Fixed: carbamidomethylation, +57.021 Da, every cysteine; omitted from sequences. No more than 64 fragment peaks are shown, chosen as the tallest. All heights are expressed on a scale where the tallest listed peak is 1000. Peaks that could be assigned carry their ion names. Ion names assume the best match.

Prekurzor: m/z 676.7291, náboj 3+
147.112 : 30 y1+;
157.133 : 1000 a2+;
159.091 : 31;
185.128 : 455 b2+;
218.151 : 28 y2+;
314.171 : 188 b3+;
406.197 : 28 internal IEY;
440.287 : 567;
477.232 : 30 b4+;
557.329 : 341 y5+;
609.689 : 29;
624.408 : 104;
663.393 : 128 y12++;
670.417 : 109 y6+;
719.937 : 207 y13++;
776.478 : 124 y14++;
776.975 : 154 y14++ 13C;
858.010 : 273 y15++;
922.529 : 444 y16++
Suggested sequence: AIEYLLKEQAAKLPELAK (prob. 99%)
Mods: none
Calculated monoisotopic mass: 2027.1667 Da
Precursor error: -0.6 ppm
Matched intensity: 83%
Backbone bonds with an ion: 9 of 17
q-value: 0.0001
Organism: Pseudomonas putida
Neutral mass: 2027.165 Da
Order not fixed by the main ion series: A1-I2, K7-K12, P14-L16

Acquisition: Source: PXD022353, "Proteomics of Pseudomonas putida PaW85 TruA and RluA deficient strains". Derived from Pseudomonas putida KT2440. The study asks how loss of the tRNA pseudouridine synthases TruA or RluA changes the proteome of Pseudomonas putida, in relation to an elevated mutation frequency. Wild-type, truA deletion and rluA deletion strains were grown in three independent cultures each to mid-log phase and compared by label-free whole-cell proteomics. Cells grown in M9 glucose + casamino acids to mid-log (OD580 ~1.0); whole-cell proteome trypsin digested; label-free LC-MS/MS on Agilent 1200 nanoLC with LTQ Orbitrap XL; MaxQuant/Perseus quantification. Recorded for this sample: strain: PaW85 (KT2440 isogenic); material: whole cells; genotype: truA deletion; medium: M9 glucose + casamino acids; time: mid-log phase. The protease here was trypsin. MS/MS acquired on LTQ Orbitrap XL.